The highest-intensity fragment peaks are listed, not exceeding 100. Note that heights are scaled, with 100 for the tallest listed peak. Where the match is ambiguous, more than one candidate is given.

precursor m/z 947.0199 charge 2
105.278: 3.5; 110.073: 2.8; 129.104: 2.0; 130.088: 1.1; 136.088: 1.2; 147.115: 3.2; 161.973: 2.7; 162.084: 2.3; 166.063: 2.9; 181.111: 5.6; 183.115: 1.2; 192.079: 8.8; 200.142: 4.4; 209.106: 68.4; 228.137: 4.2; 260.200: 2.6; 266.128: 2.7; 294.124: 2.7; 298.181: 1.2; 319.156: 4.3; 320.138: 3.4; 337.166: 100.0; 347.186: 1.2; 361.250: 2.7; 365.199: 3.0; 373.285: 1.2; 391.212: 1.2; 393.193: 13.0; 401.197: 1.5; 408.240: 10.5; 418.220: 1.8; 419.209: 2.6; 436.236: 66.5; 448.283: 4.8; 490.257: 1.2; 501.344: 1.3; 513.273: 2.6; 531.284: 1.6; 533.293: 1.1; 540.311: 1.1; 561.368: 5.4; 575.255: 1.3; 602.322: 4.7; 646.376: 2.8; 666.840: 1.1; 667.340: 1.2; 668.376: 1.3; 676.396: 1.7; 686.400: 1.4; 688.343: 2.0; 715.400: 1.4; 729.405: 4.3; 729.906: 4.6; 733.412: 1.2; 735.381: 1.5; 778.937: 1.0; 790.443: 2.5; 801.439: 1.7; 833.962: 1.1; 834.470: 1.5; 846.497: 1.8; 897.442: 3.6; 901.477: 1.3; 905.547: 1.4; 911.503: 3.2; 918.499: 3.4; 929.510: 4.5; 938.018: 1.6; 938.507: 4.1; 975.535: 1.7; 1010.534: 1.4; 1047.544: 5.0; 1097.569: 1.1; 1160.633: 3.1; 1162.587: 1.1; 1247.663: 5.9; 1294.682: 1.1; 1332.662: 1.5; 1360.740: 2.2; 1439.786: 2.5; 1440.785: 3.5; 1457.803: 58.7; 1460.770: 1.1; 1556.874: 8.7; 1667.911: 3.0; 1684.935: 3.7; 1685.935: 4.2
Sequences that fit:
* AHQVPLSLEQNDLSTLK | firm, 99%
Calculated mass: 1892.0003 Da
Matched intensity: 85%
Bond coverage: 16 of 16
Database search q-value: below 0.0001
Protein match: Phosphoketolase family protein (C122C_1576, A0A9Q3SWF7)
Position in protein: 314-330
Protein's organism: Leuconostoc gasicomitatum
Precursor neutral mass: 1892.025 Da
Order not shown by the fragments: none
Peak annotations:
mz,ion
147.12,y1
260.20,y2
361.25,y3
448.28,y4
561.37,y5
676.40,y6
790.44,y7
918.50,y8
1047.54,y9
1160.63,y10
1247.66,y11
1360.74,y12
1457.80,y13
729.41,y13^2+
1556.87,y14
778.94,y14^2+
1684.94,y15
911.50,y16^2+
209.11,b2
337.17,b3
436.24,b4
533.29,b5
646.38,b6
733.41,b7
846.50,b8
975.54,b9
1332.66,b12
666.84,b12^2+
129.10,y1-18
130.09,y1-17
901.48,y8-17
1439.79,y13-18
1440.79,y13-17
1667.91,y15-17
833.96,y15-18^2+
319.16,b3-18
320.14,b3-17
419.21,b4-17
715.40,b7-18
181.11,a2
408.24,a4
938.02,parent-18^2+
938.51,parent-17^2+
200.14,int. QV-28
228.14,int. QV
266.13,int. HQ
298.18,int. PLS
365.20,int. HQV
540.31,int. PLSLE
110.07,Imm-H
667.34,b12^2+ isotope
729.91,y13^2+ isotope
834.47,y15-18^2+ isotope
1685.94,y15 isotope

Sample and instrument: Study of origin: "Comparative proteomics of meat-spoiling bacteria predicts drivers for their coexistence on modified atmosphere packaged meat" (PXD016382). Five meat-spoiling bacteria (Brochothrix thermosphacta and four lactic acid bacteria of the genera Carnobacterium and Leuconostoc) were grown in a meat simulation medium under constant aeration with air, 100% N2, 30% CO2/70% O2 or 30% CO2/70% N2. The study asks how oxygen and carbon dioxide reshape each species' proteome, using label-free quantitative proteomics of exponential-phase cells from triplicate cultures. Sample details: material: bacterial cells; medium: meat simulation medium; time: exponential growth phase. The digest was prepared with trypsin. Note that the data were acquired on Q Exactive HF-X with HCD fragmentation.